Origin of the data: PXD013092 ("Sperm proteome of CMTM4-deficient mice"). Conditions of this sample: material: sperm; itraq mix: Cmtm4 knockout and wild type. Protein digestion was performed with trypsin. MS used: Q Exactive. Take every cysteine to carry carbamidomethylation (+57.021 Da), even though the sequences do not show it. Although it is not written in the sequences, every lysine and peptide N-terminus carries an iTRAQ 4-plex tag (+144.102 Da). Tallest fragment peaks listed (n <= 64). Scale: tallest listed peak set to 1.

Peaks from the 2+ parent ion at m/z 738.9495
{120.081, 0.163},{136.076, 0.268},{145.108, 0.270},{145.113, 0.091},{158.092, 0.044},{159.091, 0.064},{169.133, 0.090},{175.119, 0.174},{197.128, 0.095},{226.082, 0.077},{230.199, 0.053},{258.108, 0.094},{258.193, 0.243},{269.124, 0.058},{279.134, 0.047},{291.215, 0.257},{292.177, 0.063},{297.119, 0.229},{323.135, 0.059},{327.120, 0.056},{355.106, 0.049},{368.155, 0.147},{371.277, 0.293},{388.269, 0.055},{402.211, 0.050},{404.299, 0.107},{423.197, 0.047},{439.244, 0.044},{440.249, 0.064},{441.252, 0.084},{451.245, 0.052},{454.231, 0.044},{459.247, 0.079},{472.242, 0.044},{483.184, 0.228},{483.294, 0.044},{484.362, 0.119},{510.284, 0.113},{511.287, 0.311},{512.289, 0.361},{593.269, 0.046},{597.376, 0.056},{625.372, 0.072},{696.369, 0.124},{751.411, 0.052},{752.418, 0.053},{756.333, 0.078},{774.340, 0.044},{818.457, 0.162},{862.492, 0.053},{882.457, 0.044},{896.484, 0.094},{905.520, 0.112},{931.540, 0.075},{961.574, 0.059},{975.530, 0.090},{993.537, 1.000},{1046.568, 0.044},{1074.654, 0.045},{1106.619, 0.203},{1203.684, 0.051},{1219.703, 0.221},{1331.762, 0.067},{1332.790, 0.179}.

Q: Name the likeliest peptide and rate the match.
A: ILLPSLSSFISR (99%)

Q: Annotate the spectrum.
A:
- 175.119: y1
- 696.369: y6
- 896.484: y8
- 993.537: y9
- 1106.619: y10
- 1219.703: y11
- 258.193: b1
- 371.277: b2
- 484.362: b3
- 158.092: y1-17
- 975.530: y9-18
- 230.199: a1
- 472.242: int PSLSS
- 120.081: imm F
- 145.108: tag ion